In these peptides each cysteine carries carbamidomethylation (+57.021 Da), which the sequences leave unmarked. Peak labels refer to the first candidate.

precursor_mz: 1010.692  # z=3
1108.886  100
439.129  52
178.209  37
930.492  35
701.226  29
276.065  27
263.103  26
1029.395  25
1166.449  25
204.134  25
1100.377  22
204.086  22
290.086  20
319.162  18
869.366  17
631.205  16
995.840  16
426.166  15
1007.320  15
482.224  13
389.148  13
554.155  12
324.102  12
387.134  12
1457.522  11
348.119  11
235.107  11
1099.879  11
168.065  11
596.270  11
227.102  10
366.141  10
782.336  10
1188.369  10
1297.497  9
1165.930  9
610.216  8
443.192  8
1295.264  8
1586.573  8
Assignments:
204.134: y2
227.102: internal-PE
235.107: a2
263.103: b2
276.065: internal-CD
319.162: y3
324.102: internal-YC
387.134: internal-PEC
389.148: internal-CDI
426.166: b3
439.129: internal-DYC
482.224: y4
554.155: internal-DYCD
596.270: y5
631.205: internal-PECED
701.226: b5
782.336: y7
869.366: y8
995.840: y16^2+
1029.395: y9
1099.879: y18-H2O^2+
1100.377: y18-NH3^2+
1108.886: y18^2+
1166.449: y10
1297.497: y11
1457.522: y12
1586.573: y13
Matches:
#1 FDYCDIPECEDECMHCSGENYDGK - very strong
Formula: C122H172N32O49S5 | Calculated mass: 3029.0554 Da | Share of listed intensity explained: 73% | Cleavages seen: 16 of 23 | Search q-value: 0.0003 | Species: Macaca mulatta

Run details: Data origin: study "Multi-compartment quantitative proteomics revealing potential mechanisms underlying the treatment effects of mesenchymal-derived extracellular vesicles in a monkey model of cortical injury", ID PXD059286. The sample derives from Macaca mulatta. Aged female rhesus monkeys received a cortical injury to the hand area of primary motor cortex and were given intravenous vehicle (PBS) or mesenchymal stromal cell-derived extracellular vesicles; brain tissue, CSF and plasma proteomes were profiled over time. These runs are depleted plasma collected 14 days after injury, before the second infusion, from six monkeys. Recorded for this sample: material: depleted plasma; health: cortical injury of primary motor cortex; time: 14 days after injury (before second infusion). Protein digestion was performed with trypsin. Fragment spectra were generated by HCD and measured on Orbitrap Fusion Lumos.